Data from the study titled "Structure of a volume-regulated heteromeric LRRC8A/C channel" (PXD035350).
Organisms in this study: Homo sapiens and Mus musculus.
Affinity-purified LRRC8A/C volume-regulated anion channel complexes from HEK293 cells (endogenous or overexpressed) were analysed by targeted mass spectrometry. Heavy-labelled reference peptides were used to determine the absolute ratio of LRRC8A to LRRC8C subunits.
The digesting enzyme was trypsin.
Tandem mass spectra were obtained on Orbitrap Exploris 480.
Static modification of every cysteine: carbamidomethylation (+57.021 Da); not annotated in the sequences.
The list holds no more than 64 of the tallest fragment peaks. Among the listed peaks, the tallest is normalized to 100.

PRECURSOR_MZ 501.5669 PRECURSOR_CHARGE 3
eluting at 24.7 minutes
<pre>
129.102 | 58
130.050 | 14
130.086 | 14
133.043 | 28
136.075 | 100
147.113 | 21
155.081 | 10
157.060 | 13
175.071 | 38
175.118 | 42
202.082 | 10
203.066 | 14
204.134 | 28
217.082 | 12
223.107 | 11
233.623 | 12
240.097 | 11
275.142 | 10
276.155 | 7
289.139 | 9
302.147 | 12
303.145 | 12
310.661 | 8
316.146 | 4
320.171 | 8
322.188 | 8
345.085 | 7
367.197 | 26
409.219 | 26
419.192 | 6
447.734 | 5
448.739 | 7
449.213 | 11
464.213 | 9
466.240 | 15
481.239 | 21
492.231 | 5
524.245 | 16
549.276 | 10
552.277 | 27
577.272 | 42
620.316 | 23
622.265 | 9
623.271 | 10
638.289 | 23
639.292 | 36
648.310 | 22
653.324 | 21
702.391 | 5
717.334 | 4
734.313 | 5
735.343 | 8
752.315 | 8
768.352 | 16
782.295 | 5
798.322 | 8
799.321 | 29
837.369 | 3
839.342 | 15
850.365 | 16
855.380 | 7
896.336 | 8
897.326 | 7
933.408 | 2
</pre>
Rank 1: YREQASDTANYGK [very high]
Modifications: none
Molecular formula: C63H95N19O24
Monoisotopic mass: 1501.6797 Da
Precursor mass error: -0.6 ppm
Backbone bonds with an ion: 11 of 12
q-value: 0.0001
Protein match: Telomerase-binding protein EST1A (SMG6, Q86US8)
Protein positions: 738-750
Precursor neutral mass: 1501.679 Da
Stretches of unproven order: Y1-R2
Assignments:
- 129.102: y1-H2O
- 130.086: y1-NH3
- 136.075: immonium Y
- 147.113: y1
- 204.134: y2
- 217.082: internal-DT
- 289.139: b4(2+)
- 303.145: b2-NH3
- 316.146: b5-NH3(2+)
- 320.171: b2
- 367.197: y3
- 419.192: y8-H2O(2+)
- 449.213: b3
- 464.213: y4-NH3
- 481.239: y4
- 549.276: a4
- 552.277: y5
- 577.272: b4
- 620.316: a5
- 648.310: b5
- 653.324: y6
- 717.334: b6-H2O
- 735.343: b6
- 768.352: y7
- 837.369: y8-H2O
- 850.365: b7
- 855.380: y8
- 933.408: b8-H2O
Probably co-isolated: DSCNDSFR, charge 2, m/z 500.69; its peaks: y1 175.118, b2 203.066, y2 322.188, y3 409.219, y4 524.245, y5 638.289, y6 798.322